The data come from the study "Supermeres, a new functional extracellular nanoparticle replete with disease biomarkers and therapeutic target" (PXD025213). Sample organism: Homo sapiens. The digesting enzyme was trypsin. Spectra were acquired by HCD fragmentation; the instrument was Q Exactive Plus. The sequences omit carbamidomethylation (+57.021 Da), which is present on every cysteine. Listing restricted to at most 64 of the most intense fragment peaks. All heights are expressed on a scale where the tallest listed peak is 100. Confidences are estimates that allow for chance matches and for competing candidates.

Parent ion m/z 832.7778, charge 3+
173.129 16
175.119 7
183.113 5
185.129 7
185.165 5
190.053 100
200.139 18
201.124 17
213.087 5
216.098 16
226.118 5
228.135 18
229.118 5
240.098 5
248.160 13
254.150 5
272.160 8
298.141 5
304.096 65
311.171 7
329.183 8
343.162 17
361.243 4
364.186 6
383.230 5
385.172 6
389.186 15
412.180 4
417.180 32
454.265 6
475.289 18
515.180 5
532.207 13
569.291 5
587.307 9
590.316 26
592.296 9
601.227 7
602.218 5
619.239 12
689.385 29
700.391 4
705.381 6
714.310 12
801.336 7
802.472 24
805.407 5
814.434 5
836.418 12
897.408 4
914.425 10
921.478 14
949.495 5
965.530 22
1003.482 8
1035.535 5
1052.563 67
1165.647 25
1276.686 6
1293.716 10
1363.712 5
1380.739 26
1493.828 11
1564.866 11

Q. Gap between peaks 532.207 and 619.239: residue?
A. A difference of 87.032 is observed; it matches serine (S), residue mass 87.032.

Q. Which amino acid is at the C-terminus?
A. K, that is, lysine.

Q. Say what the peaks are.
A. {"248.160": "y2", "361.243": "y3", "475.289": "y4", "590.316": "y5", "689.385": "y6", "802.472": "y7", "965.530": "y8", "1052.563": "y9", "1165.647": "y10", "1293.716": "y11", "1380.739": "y12", "1493.828": "y13", "1564.866": "y14", "190.053": "b1", "304.096": "b2", "417.180": "b3", "532.207": "b4", "619.239": "b5", "1003.482": "b9", "1035.535": "y9-17", "1276.686": "y11-17", "1363.712": "y12-17", "240.098": "b2-64", "515.180": "b4-17", "601.227": "b5-18", "602.218": "b5-17", "714.310": "b6-18", "914.425": "b8-18", "389.186": "a3", "173.129": "int SL-28", "183.113": "int SL-18", "185.129": "int LA", "200.139": "int NL-28", "201.124": "int SL", "216.098": "int SQ", "228.135": "int NL", "229.118": "int LD", "254.150": "int SLA-18", "272.160": "int SLA", "311.171": "int LSQ-18", "329.183": "int LSQ", "343.162": "int NLD", "364.186": "int ISY"}

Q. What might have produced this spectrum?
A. {"(+42.01)-M(+15.99)NLDSLSLALSQISYLVDNLTK": 0.90}

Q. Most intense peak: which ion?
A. The peak at m/z 190.053 comes from b1, that is, the first residue (M), charge 1+.

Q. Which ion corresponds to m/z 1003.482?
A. What appears at m/z 1003.482 is b9, namely the first 9 residues (MNLDSLSLA), charge 1+.

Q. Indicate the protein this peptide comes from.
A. CCR4-NOT transcription complex subunit 1 (CNOT1, A5YKK6), residues 1 to 22.